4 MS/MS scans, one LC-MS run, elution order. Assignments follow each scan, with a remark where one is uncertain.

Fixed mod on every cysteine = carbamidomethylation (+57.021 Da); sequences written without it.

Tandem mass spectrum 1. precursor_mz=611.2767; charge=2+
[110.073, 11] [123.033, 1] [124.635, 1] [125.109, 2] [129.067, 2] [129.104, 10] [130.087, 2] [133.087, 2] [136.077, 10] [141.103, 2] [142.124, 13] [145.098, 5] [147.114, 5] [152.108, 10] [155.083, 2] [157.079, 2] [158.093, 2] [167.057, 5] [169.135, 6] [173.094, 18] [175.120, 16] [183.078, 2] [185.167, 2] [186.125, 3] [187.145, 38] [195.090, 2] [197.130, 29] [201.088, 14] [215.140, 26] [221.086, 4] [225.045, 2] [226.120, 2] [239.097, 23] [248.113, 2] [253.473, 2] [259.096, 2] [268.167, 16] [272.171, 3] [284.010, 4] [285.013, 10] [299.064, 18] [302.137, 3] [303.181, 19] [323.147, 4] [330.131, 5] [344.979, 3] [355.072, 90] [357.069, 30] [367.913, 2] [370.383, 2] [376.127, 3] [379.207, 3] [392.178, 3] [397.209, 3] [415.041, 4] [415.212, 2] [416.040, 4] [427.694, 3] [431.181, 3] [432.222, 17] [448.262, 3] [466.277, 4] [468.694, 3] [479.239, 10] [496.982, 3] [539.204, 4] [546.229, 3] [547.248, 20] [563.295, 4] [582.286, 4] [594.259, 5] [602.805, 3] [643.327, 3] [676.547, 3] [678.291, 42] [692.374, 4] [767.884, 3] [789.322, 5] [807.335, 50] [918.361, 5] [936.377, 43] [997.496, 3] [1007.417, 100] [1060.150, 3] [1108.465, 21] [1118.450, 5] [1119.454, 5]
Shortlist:
1) LTAEEMDEQR - 99%
PTMs: none
Bonds covered: 9 of 9
Fragment annotation: 175.120 (y1 +R), 303.181 (y2 +Q), 432.222 (y3 +E), 547.248 (y4 +D), 678.291 (y5 +M), 807.335 (y6 +E), 936.377 (y7 +E), 468.694 (y7++), 1007.417 (y8 +A), 1108.465 (y9 +T), 215.140 (b2 +LT), 158.093 (y1-NH3), 789.322 (y6-H2O), 918.361 (y7-H2O), 197.130 (b2-H2O), 268.167 (b3-H2O), 397.209 (b4-H2O), 187.145 (a2), 145.098 (internal-TA-CO), 155.083 (internal-TA-H2O), 173.094 (internal-TA), 183.078 (internal-AE-H2O), 201.088 (internal-AE), 259.096 (internal-EE), 302.137 (internal-TAE), 330.131 (internal-AEE), 431.181 (internal-TAEE)

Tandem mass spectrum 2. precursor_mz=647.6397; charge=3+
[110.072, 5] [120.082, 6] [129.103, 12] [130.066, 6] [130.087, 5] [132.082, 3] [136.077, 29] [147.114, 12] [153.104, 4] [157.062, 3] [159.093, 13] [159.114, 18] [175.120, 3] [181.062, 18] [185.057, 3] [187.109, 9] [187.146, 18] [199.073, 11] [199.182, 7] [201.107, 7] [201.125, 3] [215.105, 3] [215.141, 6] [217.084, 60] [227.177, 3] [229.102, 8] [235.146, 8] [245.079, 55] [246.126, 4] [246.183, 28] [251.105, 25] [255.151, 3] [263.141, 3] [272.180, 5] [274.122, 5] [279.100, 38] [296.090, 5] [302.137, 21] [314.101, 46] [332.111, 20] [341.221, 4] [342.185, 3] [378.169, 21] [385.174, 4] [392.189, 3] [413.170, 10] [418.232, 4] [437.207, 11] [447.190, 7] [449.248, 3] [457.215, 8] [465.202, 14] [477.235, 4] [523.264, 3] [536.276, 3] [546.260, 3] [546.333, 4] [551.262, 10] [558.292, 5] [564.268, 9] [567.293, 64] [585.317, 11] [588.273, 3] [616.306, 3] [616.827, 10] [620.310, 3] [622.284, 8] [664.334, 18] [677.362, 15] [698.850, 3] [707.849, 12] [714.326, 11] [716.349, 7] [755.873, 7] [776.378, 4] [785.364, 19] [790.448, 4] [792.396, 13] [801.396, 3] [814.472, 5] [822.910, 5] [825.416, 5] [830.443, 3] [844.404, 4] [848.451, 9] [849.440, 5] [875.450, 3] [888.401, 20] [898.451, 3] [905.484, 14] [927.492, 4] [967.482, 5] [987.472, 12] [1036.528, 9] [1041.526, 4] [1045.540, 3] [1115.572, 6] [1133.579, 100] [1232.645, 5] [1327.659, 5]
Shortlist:
1) DESVDYVPMLDMKGDVK - 99%
PTMs: none
Bonds covered: 12 of 16
Fragment annotation: 147.114 (y1 +K), 246.183 (y2 +V), 418.232 (y4 +GD), 546.333 (y5 +K), 792.396 (y7 +DM), 905.484 (y8 +L), 1036.528 (y9 +M), 1133.579 (y10 +P), 567.293 (y10++), 1232.645 (y11 +V), 616.827 (y11++), 755.873 (y13++ +DY), 245.079 (b2 +DE), 332.111 (b3 +S), 129.103 (y1-H2O), 130.087 (y1-NH3), 201.107 (y4-NH3++), 1115.572 (y10-H2O), 558.292 (y10-H2O++), 314.101 (b3-H2O), 413.170 (b4-H2O), 217.084 (a2), 159.114 (internal-SV-CO), 187.109 (internal-SV), 215.105 (internal-VD), 229.102 (internal-PM), 235.146 (internal-YV-CO), 251.105 (internal-DY-CO), 263.141 (internal-YV), 279.100 (internal-DY), 302.137 (internal-SVD), 342.185 (internal-PML), 378.169 (internal-VDY), 457.215 (internal-PMLD), 465.202 (internal-SVDY), 477.235 (internal-VDYV), 716.349 (internal-PMLDMK), 136.077 (imm Y)

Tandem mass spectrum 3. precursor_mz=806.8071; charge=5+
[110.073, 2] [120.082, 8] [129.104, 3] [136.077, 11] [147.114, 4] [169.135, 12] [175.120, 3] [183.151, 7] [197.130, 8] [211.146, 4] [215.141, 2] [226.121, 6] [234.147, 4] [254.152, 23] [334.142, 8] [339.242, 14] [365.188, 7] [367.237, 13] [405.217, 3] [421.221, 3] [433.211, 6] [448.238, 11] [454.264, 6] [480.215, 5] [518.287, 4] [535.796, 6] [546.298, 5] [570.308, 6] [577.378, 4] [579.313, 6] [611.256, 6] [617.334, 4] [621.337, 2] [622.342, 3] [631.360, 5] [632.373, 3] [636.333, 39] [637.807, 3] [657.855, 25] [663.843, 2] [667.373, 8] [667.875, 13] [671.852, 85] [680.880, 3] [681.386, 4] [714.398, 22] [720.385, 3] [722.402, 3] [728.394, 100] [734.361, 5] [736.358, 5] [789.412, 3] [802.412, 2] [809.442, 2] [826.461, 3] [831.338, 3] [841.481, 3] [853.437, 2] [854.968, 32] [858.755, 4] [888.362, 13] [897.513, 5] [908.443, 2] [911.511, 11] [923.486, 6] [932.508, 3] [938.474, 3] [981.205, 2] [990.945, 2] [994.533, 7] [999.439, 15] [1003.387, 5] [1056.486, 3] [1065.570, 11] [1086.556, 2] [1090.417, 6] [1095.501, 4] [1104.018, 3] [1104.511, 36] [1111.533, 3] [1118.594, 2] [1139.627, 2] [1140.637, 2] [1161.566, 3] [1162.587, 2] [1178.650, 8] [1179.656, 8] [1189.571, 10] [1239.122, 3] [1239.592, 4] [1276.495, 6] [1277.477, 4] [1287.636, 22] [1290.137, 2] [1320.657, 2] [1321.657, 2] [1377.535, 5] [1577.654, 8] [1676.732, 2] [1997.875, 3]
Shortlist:
1) RRPPSAELYSNALPVGLPLPSHVSLTGESDGGYMDMSK isolated at M+1 - 90%
PTMs: none
Bonds covered: 25 of 37
Fragment annotation: 147.114 (y1 +K), 234.147 (y2 +S), 365.188 (y3 +M), 480.215 (y4 +D), 611.256 (y5 +M), 831.338 (y7 +GY), 888.362 (y8 +G), 1003.387 (y9 +D), 1090.417 (y10 +S), 1276.495 (y12 +GE), 1377.535 (y13 +T), 1577.654 (y15 +SL), 1676.732 (y16 +V), 1997.875 (y19 +PSH), 999.439 (y19++), 1104.511 (y21++ +PL), 1189.571 (y23++ +GL), 1287.636 (y25++ +PV), 858.755 (y25+++), 1239.592 (y36+++), 454.264 (b8++), 535.796 (b9++ +Y), 579.313 (b10++ +S), 636.333 (b11++ +N), 671.852 (b12++ +A), 448.238 (b12+++), 728.394 (b13++ +L), 518.287 (b14+++ +P), 826.461 (b15++ +V), 854.968 (b16++ +G), 570.308 (b16+++), 911.511 (b17++ +L), 129.104 (y1-H2O), 1095.501 (y21-H2O++), 169.135 (internal-PV-CO), 183.151 (internal-LP-CO), 197.130 (internal-PV), 211.146 (internal-LP), 215.141 (internal-LT), 254.152 (internal-PVG), 367.237 (internal-LPVG), 421.221 (internal-PSHV), 577.378 (internal-PVGLPL), 621.337 (internal-PSHVSL), 631.360 (internal-PLPSHV), 110.073 (imm H), 136.077 (imm Y), 622.342 (internal-PSHVSL M+1)

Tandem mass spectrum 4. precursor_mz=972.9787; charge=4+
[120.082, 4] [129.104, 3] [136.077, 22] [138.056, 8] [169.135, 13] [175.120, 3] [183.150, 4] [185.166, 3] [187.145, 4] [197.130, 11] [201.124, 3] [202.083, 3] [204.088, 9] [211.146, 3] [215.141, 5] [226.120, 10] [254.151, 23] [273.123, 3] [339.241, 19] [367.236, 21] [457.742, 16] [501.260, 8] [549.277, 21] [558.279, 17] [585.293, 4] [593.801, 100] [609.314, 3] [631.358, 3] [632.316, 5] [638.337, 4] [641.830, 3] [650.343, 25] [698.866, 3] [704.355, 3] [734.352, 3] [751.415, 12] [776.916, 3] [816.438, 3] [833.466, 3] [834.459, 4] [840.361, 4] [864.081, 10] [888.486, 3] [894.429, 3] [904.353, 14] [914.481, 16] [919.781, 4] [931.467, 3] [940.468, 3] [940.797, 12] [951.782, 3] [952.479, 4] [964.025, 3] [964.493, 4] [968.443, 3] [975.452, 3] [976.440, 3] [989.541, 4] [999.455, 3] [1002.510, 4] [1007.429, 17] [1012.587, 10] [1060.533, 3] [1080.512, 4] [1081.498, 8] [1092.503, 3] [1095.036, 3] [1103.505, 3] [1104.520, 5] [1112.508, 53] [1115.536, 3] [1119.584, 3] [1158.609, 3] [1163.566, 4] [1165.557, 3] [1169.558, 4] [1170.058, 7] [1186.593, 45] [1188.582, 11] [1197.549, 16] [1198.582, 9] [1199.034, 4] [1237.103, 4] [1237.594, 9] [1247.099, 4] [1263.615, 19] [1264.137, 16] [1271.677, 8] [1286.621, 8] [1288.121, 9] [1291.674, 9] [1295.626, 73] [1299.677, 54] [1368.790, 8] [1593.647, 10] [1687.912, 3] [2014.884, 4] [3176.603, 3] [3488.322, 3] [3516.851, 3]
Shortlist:
1) RPPSAELYSNALPVGLPLPSHVSLTGESDGGYMDM(+15.99)SK - 50%
2) RPPSAELYSNALPVGLPLPSHVSLTGESDGGYM(+15.99)DMSK - 40%
The peaks do not settle the modification site.
Fragment annotation (best match): 904.353 (y8), 1593.647 (y15), 1007.429 (y19++), 1112.508 (y21++ +PL), 1197.549 (y23++ +GL), 1247.099 (y24++ +V), 1295.626 (y25++ +P), 864.081 (y25+++), 638.337 (b6), 751.415 (b7 +L), 914.481 (b8 +Y), 457.742 (b8++), 501.260 (b9++ +S), 558.279 (b10++ +N), 1186.593 (b11 +A), 593.801 (b11++), 1299.677 (b12 +L), 650.343 (b12++), 698.866 (b13++ +P), 776.916 (b15++ +VG), 833.466 (b16++ +L), 129.104 (y1-H2O), 840.361 (y8-CH4SO), 1080.512 (y21-CH4SO++), 1103.505 (y21-H2O++), 1165.557 (y23-CH4SO++), 1263.615 (y25-CH4SO++), 1286.621 (y25-H2O++), 549.277 (b10-H2O++), 1169.558 (b11-NH3), 585.293 (b11-NH3++), 641.830 (b12-NH3++), 1271.677 (a12), 169.135 (internal-PV-CO), 183.150 (internal-LP-CO), 187.145 (internal-LT-CO), 197.130 (internal-PV), 201.124 (internal-SL), 202.083 (internal-SN), 211.146 (internal-LP), 215.141 (internal-LT), 254.151 (internal-PVG), 273.123 (internal-SNA), 367.236 (internal-LPVG), 631.358 (internal-PLPSHV), 136.077 (imm Y)

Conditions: The sample was sourced from Homo sapiens. The protease used was trypsin. The fragments were produced by HCD.